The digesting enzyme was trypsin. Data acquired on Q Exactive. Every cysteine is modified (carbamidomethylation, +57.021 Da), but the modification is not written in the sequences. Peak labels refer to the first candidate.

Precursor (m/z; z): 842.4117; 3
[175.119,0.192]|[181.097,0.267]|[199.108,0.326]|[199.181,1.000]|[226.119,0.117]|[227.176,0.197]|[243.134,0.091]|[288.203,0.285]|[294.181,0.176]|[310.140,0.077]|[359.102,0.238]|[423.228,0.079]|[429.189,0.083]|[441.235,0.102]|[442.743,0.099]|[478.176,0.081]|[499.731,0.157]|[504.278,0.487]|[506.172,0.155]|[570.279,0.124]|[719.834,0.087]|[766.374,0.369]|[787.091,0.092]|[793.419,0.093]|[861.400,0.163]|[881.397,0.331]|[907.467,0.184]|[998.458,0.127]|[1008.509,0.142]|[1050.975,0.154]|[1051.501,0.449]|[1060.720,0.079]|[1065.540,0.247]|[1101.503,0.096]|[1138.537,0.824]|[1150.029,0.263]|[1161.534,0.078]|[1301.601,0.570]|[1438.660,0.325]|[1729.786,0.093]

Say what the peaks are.
- y1, 175.119
- internal PT-H2O, 181.097
- internal PT, 199.108
- a2, 199.181
- b2, 227.176
- internal LE, 243.134
- y2, 288.203
- internal YQH, 429.189
- internal PTLE, 441.235
- y4, 504.278
- internal PTLEE, 570.279
- y12^2, 719.834
- y6, 766.374
- y7, 881.397
- y17^2, 1050.975
- y9, 1051.501
- y18^2, 1101.503
- y10, 1138.537
- y19^2, 1150.029
- y11, 1301.601
- y12, 1438.660
- y14, 1729.786

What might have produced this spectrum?
1. IIPTLEEYQHYSGIDFDSELR 0.99